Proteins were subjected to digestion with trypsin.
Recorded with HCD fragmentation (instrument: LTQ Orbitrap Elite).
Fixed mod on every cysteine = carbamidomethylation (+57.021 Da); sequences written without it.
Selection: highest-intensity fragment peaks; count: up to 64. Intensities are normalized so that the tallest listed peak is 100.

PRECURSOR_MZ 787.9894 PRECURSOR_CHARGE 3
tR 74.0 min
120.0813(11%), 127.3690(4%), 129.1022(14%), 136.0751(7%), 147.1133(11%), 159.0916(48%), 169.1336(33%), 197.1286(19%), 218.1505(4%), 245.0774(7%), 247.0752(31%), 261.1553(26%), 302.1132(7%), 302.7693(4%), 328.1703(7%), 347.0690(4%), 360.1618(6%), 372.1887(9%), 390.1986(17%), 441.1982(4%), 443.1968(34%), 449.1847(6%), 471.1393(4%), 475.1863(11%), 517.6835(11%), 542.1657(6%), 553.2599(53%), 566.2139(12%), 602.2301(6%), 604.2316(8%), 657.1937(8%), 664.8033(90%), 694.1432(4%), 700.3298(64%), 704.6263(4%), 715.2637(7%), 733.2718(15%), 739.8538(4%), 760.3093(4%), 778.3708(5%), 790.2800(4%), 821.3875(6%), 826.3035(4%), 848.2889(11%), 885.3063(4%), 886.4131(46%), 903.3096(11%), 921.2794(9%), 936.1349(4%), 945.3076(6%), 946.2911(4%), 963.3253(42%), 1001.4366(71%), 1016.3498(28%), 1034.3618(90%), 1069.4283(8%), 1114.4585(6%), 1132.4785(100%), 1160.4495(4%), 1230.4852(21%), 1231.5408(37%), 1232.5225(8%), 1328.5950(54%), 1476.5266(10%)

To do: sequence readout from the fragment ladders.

At charge 3+, a precursor m/z of 787.9894 gives a neutral mass of 2360.946 Da.

y ladder as read from the C-terminus, with water plus a proton (19.018) as the base:
y1 147.1133: +128.0955 = K
y2 261.1553: +114.0420 = N
y3 390.1986: +129.0433 = E
y4 553.2599: +163.0613 = Y
y5 700.3298: +147.0699 = F
y6 886.4131: +186.0833 = W
y7 1001.4366: +115.0235 = D
y8 1132.4785: +131.0419 = M
y9 1231.5408: +99.0623 = V
y10 1328.5950: +97.0542 = P
Spacing between the final y ion and MH+: 1033.36 = a stretch that the mass alone does not identify

Stepping through the b ions from the N-terminus, beginning from a proton (1.007):
b2 247.0752: +246.0679 = a gap consistent with D + M
b3 360.1618: +113.0866 = L/I
b4 475.1863: +115.0245 = D
b5 604.2316: +129.0453 = E
b6 733.2718: +129.0402 = E
b8 963.3253: +230.0535 = perhaps D + D
b9 1034.3618: +71.0365 = A
b11 1230.4852: +196.1234 = a gap consistent with P + V

That gives [246.0679 Da]LDEE[230.0535 Da]APVMDWFYENK; these steps do not settle the rest. Any L could be I.

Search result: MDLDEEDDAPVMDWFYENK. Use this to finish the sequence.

Gap 246.0679 -> MD (246.067)
Gap 230.0535 -> DD (230.054)
Calculated mass 2360.945 Da; observed 2360.946 Da.

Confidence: almost certain
Explained peaks: 120.0813 imm(F); 129.1022 y1-H2O; 136.0751 imm(Y); 147.1133 y1; 159.0916 imm(W); 169.1336 internal PV-CO; 197.1286 internal PV; 245.0774 internal DE; 247.0752 b2; 261.1553 y2; 302.1132 internal DW; 328.1703 internal PVM; 360.1618 b3; 372.1887 y3-H2O; 390.1986 y3; 443.1968 internal PVMD; 449.1847 internal DWF; 475.1863 b4; 553.2599 y4; 604.2316 b5; 664.8033 y10²⁺; 700.3298 y5; 715.2637 b6-H2O; 733.2718 b6; 886.4131 y6; 945.3076 b8-H2O; 963.3253 b8; 1001.4366 y7; 1016.3498 b9-H2O; 1034.3618 b9; 1114.4585 y8-H2O; 1132.4785 y8; 1230.4852 b11; 1231.5408 y9; 1328.5950 y10